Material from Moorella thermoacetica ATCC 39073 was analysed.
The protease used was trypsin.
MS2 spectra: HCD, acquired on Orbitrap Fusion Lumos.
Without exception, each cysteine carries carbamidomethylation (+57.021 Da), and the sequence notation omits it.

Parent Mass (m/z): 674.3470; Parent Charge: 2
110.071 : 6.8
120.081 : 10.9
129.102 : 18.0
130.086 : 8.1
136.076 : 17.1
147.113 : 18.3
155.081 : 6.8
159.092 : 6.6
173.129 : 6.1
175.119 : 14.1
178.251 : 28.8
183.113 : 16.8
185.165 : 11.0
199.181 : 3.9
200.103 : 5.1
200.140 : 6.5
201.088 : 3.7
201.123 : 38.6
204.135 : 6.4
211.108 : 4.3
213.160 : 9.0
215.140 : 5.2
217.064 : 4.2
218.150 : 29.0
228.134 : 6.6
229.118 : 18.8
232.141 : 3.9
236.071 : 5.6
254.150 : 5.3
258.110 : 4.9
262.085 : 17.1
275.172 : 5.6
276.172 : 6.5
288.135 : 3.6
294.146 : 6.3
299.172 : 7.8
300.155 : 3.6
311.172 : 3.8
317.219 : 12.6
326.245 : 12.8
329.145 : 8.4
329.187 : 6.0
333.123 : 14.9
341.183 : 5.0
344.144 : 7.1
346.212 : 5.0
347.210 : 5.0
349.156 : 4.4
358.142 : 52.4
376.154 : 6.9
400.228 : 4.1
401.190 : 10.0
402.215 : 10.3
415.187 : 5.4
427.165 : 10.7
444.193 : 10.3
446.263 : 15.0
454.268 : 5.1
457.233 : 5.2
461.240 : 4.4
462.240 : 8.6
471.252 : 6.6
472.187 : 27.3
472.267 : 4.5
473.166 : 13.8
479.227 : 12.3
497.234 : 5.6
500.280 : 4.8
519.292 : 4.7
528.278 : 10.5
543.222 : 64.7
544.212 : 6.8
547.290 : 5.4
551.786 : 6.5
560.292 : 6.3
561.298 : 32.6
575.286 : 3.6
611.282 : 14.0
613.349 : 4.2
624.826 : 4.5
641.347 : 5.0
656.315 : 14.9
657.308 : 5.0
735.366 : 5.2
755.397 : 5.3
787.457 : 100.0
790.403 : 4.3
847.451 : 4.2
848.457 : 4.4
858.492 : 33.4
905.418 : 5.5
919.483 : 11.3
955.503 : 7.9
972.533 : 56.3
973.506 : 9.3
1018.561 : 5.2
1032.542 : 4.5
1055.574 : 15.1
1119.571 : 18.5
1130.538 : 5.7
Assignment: EVM[+15.9949]NAILDEVAK (firm, 99%)
Modified residues: oxidation on M3 | Molecular formula: C57H98N14O21S | Mass error: +3.2 ppm | Share of listed intensity explained: 56% | Bond coverage: 8 of 11 | Precursor neutral mass: 1346.679 Da | Residues whose order the peaks leave open: E1-V2, I6-D8
Assigned peaks: 147.113 [y1], 218.150 [y2], 317.219 [y3], 446.263 [y4], 787.457 [y7], 858.492 [y8], 972.533 [y9], 1119.571 [y10], 560.292 [y10^2+], 229.118 [b2], 376.154 [b3], 1130.538 [b10], 129.102 [y1-18], 130.086 [y1-17], 200.140 [y2-18], 955.503 [y9-17], 1055.574 [y10-64], 211.108 [b2-18], 358.142 [b3-18], 472.187 [b4-18], 473.166 [b4-17], 497.234 [b5-64], 543.222 [b5-18], 544.212 [b5-17], 656.315 [b6-18], 201.123 [a2], 262.085 [int. M[+15.9949]N], 299.172 [int. NAI], 300.155 [int. EVA], 333.123 [int. M[+15.9949]NA], 344.144 [int. DEV], 457.233 [int. LDEV]